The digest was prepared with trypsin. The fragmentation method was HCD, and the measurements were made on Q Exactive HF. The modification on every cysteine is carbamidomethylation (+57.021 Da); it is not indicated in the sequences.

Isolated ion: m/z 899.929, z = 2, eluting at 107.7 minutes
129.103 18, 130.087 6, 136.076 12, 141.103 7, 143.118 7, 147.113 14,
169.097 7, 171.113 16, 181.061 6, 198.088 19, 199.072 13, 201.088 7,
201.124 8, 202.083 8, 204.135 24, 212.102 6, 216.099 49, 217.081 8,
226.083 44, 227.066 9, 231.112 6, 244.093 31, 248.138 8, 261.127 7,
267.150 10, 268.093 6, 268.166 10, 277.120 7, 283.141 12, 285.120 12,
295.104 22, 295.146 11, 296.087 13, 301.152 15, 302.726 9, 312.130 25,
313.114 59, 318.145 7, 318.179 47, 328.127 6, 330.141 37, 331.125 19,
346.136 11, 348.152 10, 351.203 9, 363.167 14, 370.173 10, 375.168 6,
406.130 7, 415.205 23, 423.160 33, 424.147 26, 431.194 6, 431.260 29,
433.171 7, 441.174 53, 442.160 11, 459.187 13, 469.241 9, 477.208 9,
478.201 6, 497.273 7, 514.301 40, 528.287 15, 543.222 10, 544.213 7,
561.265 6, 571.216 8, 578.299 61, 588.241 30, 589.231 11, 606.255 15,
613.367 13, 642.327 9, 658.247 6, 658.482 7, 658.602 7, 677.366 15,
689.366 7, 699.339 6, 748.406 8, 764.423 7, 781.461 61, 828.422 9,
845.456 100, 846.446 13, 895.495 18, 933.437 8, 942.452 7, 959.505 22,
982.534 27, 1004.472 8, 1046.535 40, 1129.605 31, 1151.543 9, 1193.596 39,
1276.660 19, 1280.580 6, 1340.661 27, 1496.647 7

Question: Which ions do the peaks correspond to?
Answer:
y1+: 147.11
y2+: 204.14
y3+: 318.18
y4+: 431.26
y5+: 578.30
y6+: 677.37
y7+: 748.41
y8+: 845.46
y9+: 959.51
y10+: 1046.54
y11+: 1193.60
y12+: 1340.66
b2+: 244.09
b3+: 331.13
b4+: 459.19
b5+: 606.26
y1-H2O+: 129.10
y1-NH3+: 130.09
y3-NH3+: 301.15
y5-CH4SO+: 514.30
y5-NH3+: 561.27
y6-CH4SO+: 613.37
y8-CH4SO+: 781.46
y8-NH3+: 828.42
y10-CH4SO+: 982.53
y11-CH4SO+: 1129.61
b2-H2O+: 226.08
b2-NH3+: 227.07
b3-H2O+: 313.11
b4-H2O+: 441.17
b4-NH3+: 442.16
b5-H2O+: 588.24
b5-NH3+: 589.23
a2+: 216.10
internal PA-CO: 141.10
internal AV-CO: 143.12
internal PA: 169.10
internal AV: 171.11
internal NS: 202.08
internal NP: 212.10
internal M(ox)I: 261.13
internal FF-CO: 267.15
internal PAV: 268.17
internal NPA: 283.14
internal FF: 295.15
internal NSQ-H2O: 312.13
internal NSQ: 330.14
internal SQF: 363.17
internal SNPA: 370.17
internal M(ox)IN: 375.17
internal PAVM(ox): 415.21
internal NSQF: 477.21
internal PAVM(ox)I: 528.29
internal PAVM(ox)IN: 642.33

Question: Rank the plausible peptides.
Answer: ENSQFFSNPAVM(ox)INGK
Probability correct: 99%